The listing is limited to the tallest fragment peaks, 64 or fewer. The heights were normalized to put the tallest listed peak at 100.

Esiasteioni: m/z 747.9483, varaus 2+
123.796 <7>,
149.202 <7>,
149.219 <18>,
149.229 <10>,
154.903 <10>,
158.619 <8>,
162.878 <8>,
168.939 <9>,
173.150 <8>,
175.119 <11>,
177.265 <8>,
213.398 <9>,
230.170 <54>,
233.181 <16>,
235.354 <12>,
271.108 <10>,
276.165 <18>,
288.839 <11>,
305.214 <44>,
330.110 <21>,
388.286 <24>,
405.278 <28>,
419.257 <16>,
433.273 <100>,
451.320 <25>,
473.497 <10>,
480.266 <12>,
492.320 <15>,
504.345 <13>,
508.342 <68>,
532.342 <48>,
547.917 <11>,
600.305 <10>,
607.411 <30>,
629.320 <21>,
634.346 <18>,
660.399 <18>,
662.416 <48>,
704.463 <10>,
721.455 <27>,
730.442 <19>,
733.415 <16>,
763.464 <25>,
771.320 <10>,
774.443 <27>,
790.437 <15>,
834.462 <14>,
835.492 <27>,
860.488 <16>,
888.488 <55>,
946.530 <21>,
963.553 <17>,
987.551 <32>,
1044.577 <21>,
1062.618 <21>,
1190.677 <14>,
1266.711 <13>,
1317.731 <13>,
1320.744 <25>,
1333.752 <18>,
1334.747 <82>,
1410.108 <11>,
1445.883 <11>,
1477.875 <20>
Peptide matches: {"[TMTpro]-QVQNNVGK[TMTpro]": "99%"}
Modifications: a TMTpro tag on the N-terminus and a TMTpro tag on K8 | Precursor mass error: +0.6 ppm | Explained intensity: 46% | Bonds covered: 7 of 7 | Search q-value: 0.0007 | From protein: Titin (Ttn, A2ASS6) | Specificity: one end was not made by the enzyme | Stretches of unproven order: none
Marked peaks: intact tag 305.214; a1 405.278; b1 433.273; y1 451.320; a2 504.345; y2 508.342; b2 532.342; y3 607.411; b3 660.399; y4 721.455; b4 774.443; y5 835.492; a5 860.488; b5 888.488; y6-NH3 946.530; y6 963.553; b6 987.551; b7 1044.577; y7 1062.618

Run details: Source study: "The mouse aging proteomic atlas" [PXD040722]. Species: Mus musculus. Protease: trypsin. Data were collected on Orbitrap Fusion Lumos.